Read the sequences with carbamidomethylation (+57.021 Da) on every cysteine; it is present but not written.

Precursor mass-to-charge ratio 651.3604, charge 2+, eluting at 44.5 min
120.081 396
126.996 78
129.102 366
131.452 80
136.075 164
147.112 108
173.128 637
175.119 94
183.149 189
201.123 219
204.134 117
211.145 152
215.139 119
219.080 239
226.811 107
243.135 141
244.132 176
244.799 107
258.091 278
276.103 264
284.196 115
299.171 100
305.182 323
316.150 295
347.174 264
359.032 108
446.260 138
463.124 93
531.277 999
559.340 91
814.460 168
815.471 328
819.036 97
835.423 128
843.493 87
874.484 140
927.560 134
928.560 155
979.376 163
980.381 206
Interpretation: MSGVLGLIPETGK (prob. 99%)
Elemental formula: C57H100N14O18S
Precursor error: +0.1 ppm
Intensity explained: 42%
Bonds covered: 8 of 12
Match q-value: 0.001
Precursor neutral mass: 1300.706 Da
Fragment matches:
* 147.112 = y1
* 204.134 = y2
* 305.182 = y3
* 531.277 = y5
* 814.460 = y8
* 927.560 = y9
* 219.080 = b2
* 276.103 = b3
* 129.102 = y1-H2O
* 258.091 = b3-H2O
* 244.132 = internal SGV
* 284.196 = internal LGL
* 928.560 = y9+i

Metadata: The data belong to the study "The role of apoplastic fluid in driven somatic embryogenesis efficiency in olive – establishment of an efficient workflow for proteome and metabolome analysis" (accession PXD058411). Sample origin: Olea europaea subsp. europaea. Experimental condition: strain: cultivar Galega vulgar, embryogenic line; material: conditioned culture medium (secretome). The proteins had been digested by trypsin. Instrument used: Orbitrap Exploris 240.